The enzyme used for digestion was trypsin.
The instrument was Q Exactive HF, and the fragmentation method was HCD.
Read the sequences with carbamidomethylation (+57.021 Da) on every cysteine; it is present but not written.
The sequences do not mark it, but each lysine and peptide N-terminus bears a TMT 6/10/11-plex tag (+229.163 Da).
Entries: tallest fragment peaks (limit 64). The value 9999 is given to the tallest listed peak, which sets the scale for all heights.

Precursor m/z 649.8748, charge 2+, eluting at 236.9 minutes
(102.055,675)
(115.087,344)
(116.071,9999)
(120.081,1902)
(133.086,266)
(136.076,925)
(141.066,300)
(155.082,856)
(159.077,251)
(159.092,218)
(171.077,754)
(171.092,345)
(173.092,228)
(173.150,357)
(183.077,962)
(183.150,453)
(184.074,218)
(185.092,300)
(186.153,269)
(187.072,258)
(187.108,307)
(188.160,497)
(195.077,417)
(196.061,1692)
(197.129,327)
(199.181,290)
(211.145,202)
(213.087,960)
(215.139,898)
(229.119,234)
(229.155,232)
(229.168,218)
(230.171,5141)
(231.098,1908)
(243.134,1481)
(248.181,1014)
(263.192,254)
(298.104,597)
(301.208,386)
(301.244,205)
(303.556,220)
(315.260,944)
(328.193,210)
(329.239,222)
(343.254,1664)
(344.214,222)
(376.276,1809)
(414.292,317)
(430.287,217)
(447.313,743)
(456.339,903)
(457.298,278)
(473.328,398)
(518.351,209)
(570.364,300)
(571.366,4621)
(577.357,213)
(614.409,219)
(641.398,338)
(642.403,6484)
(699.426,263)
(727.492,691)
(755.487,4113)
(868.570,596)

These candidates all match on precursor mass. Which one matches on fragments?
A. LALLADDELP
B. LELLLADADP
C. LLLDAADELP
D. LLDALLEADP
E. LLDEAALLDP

The answer is D, LLDALLEADP.

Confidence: 99%
Fragment ions: 102.055 = Imm-E; 116.071 = y(1)+; 159.077 = internal DA-CO; 187.072 = internal DA; 213.087 = y(2)-H2O+; 215.139 = internal LE-CO; 229.119 = internal LD; 230.171 = intact tag; 231.098 = y(2)+; 243.134 = internal LE; 315.260 = a(1)+; 343.254 = b(1)+; 456.339 = b(2)+; 571.366 = b(3)+; 614.409 = a(4)+; 642.403 = b(4)+; 727.492 = a(5)+; 755.487 = b(5)+; 868.570 = b(6)+